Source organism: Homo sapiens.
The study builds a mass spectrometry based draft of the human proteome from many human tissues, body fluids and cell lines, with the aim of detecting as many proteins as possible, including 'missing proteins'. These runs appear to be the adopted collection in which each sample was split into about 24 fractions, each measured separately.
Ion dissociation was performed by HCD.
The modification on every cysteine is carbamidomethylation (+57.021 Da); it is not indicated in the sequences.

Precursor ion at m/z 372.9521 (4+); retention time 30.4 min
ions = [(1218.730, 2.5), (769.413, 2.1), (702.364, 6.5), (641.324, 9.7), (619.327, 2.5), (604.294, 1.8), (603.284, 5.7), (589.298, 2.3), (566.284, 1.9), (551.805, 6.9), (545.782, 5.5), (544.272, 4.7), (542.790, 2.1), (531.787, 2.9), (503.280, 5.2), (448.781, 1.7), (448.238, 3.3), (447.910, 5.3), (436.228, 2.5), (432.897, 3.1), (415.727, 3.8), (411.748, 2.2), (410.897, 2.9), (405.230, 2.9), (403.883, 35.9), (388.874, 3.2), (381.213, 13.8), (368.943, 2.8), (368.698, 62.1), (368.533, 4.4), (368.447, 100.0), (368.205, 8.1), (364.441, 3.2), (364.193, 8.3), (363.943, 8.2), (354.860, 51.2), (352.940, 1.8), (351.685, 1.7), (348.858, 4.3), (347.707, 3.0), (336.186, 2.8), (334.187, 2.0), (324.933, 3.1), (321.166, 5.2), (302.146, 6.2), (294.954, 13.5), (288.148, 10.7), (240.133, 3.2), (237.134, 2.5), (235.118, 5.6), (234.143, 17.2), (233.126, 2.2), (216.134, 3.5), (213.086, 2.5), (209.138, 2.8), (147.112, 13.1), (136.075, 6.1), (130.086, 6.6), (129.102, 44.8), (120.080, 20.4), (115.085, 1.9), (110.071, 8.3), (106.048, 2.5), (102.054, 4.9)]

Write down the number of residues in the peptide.
A total of 12 residues.

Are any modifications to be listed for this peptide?
Modifications to report: none.

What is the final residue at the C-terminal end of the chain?
Lysine, K.

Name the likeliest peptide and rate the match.
EEKPHVKPYFSK (secure)

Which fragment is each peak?
102.054 a_1+
110.071 immonium H
120.080 immonium F
129.102 y_1-H2O+
130.086 y_1-NH3+
136.075 immonium Y
147.112 y_1+
209.138 int. HV-CO
216.134 y_2-H2O+
234.143 y_2+
235.118 int. PH
237.134 int. HV
302.146 b_5-H2O++
321.166 y_5++
334.187 int. PHV
351.685 b_6-H2O++
364.193 y_3-NH3+
368.205 y_9+++
368.447 precursor-H2O++++
368.698 precursor-NH3++++
381.213 y_3+
410.897 y_10+++
415.727 b_7-H2O++
448.238 b_11+++
503.280 y_8++
542.790 y_9-H2O++
544.272 y_4+
545.782 b_9-H2O++
551.805 y_9++
603.284 b_5-H2O+
619.327 b_10-H2O++
641.324 y_5+
702.364 b_6-H2O+
769.413 y_6+